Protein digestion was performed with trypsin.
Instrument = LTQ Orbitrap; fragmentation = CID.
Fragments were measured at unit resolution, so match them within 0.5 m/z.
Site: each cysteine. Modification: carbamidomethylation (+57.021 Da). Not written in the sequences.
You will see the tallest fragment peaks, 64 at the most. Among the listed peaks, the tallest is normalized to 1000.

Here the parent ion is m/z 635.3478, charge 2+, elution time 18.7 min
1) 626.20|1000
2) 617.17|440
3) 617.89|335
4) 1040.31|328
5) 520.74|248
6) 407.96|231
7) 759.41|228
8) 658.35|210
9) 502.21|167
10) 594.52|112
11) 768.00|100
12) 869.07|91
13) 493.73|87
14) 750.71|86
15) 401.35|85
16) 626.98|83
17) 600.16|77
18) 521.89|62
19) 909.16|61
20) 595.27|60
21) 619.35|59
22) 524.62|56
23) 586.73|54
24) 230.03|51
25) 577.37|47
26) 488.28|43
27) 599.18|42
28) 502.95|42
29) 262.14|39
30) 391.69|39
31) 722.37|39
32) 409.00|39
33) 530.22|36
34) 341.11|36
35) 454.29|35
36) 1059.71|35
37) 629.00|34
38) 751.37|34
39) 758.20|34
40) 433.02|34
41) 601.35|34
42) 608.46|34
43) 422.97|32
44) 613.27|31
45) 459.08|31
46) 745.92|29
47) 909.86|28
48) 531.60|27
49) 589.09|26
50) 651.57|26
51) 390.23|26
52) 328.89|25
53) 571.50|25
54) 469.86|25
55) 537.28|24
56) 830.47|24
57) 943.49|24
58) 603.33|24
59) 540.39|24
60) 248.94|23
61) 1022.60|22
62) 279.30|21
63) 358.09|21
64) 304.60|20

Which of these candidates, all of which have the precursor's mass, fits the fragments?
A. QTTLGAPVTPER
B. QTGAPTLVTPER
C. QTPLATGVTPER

Answer: C
Matched b and y ions stand at 11 for A, 12 for B and 14 for C.

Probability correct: 0.99
Interpreted peaks: b2 at 230.03, y3 at 401.35, y4 at 502.21, y10++ at 520.74, precursor-H2O++ at 626.20, y6 at 658.35, b8-NH3 at 751.37, y7 at 759.41, y8 at 830.47, y9 at 943.49, y10-H2O at 1022.60, y10 at 1040.31